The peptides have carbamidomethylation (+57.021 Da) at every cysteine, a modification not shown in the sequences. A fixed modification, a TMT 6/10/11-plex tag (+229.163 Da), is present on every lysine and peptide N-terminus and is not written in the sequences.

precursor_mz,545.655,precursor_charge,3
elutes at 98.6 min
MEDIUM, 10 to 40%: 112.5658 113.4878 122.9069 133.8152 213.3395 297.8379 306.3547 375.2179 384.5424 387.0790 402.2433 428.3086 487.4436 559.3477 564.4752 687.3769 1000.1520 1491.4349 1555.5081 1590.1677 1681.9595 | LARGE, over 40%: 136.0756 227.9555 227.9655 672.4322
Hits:
1) VVMLYLGLDNIR, probability 90%
Mods: only the fixed ones; Calculated mass: 1633.9428 Da; Intensity explained: 33%
Peak annotations: 402.24 = y3 | 687.38 = y6 | 428.31 = b2 | 559.35 = b3 | 672.43 = b4 | 136.08 = immonium Y

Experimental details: The sample derives from Drosophila melanogaster. Sample details: material: embryos; time: 18-24 h after egg laying; extract: anti-HA immunoprecipitation; mixed conditions: BRWD3-HA IP and Oregon-R control IP, 3 replicates each. Digestion enzyme: trypsin. Mass spectrometer Orbitrap Fusion, fragmentation HCD.